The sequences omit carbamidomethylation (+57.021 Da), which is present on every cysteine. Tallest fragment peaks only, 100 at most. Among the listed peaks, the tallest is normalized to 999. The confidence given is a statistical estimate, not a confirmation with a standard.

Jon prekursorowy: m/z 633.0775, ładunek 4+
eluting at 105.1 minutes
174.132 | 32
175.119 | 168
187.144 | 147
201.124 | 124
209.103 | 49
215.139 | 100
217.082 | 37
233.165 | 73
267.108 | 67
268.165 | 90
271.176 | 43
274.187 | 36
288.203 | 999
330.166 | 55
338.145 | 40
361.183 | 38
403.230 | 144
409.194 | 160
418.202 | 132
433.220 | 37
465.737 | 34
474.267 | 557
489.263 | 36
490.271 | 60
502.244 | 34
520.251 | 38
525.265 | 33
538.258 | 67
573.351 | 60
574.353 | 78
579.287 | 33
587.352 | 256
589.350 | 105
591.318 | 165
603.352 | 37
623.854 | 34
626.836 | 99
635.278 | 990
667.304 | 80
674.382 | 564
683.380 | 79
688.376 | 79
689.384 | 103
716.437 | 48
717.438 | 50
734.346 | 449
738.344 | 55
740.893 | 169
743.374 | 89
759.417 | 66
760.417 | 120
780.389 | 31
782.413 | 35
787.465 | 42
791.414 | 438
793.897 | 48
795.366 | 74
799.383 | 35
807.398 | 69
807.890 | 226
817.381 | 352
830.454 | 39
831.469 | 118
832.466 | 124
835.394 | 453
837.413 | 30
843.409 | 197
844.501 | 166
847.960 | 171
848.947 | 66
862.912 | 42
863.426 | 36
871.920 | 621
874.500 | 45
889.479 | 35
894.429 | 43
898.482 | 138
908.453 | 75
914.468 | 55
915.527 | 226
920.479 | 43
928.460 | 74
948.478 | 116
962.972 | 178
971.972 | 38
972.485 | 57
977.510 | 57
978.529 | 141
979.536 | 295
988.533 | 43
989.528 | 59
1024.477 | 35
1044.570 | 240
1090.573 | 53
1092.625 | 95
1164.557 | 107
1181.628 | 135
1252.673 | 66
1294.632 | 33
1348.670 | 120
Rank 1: REFSDVTLTDIAHEAGISLADLR
Estimated confidence: 99%
Formula: C109H177N31O38
Calculated mass: 2528.2871 Da
Share of listed intensity explained: 76%
Bond coverage: 20 of 22
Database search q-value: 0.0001
Observed mass: 2528.281 Da
What each peak is: y(1) +R (175.119), y(2) +L (288.203), y(3) +D (403.230), y(4) +A (474.267), y(5) +L (587.352), y(6) +S (674.382), y(7) +I (787.465), y(9) +AG (915.527), y(10) +E (1044.570), y(11) +H (1181.628), y(11)^2 (591.318), y(12) +A (1252.673), y(12)^2 (626.836), y(13)^2 +I (683.380), y(14)^2 +D (740.893), y(15)^2 +T (791.414), y(16)^2 +L (847.960), y(17)^2 +T (898.482), b(3) +REF (433.220), b(4) +S (520.251), b(5) +D (635.278), b(6) +V (734.346), b(7) +T (835.394), b(7)^2 (418.202), b(8) +L (948.478), b(9)^2 +T (525.265), b(10) +D (1164.557), b(12) +IA (1348.670), b(13)^2 +H (743.374), b(14)^2 +E (807.890), b(15)^2 +A (843.409), b(16)^2 +G (871.920), b(17)^2 +I (928.460), b(18)^2 +S (971.972), y(2)-NH3 (271.176), y(15)-H2O^2 (782.413), y(17)-H2O^2 (889.479), b(4)-H2O (502.244), b(7)-H2O (817.381), b(7)-H2O^2 (409.194), b(8)-H2O^2 (465.737), b(14)-NH3^2 (799.383), b(16)-H2O^2 (862.912), b(18)-H2O^2 (962.972), a(7) (807.398), a(8) (920.479), int(TL-CO) (187.144), int(VT) (201.124), int(AH) (209.103), int(TL) (215.139), int(TD) (217.082), int(HE) (267.108), int(LTD) (330.166), int(AHE) (338.145)

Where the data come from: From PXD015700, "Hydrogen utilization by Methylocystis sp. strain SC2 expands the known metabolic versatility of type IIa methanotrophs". The sample was prepared from Methylocystis hydrogenophila. Sample conditions: strain: SC2; material: cells. The sample was digested using trypsin. The peptides were measured on Q Exactive.